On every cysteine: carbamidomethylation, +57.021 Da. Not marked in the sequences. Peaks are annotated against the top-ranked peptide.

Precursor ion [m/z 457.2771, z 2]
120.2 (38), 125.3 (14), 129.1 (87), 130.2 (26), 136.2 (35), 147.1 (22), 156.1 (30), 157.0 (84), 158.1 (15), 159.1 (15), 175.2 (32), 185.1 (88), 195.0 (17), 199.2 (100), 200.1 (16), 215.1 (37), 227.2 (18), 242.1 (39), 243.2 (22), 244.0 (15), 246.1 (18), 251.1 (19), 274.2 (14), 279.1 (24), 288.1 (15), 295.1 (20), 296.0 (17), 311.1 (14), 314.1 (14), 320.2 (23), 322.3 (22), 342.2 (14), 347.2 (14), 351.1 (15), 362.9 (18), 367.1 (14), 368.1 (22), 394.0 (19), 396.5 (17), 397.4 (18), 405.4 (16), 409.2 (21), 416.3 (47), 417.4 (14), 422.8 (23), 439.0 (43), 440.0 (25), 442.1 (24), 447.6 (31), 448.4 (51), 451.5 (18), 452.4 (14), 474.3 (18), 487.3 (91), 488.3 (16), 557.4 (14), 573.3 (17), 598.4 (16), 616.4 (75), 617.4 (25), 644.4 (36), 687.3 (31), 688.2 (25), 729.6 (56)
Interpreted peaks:
* 175.2 = y1 +R
* 246.1 = y2 +A
* 416.3 = y4 +GL
* 487.3 = y5 +A
* 616.4 = y6 +E
* 729.6 = y7 +I
* 185.1 = b2 +AL
* 342.2 = y3-NH3
* 598.4 = y6-H2O
* 157.0 = a2 or y1-H2O
* 448.4 = p-H2O++
* 417.4 = y4 isotope
* 488.3 = y5 isotope
* 617.4 = y6 isotope
Suggested sequence: ALIEAGLAR
How sure: very high, 99%
Calculated mass: 912.5393 Da
Precursor mass error: +0.4 ppm
Explained intensity: 34%
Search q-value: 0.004
Neutral mass: 912.540 Da
Residues whose order the peaks leave open: A1-L2, G6-L7

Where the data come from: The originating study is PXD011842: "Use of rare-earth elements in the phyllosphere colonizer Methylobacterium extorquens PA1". The sample was prepared from Methylorubrum extorquens PA1. Recorded for this sample: strain: PA1; material: bacterial cells; setting: in planta (Arabidopsis thaliana phyllosphere). The peptides result from digestion with trypsin. Acquisition: HCD on Orbitrap Fusion. Fragment m/z values are accurate only to about 0.5.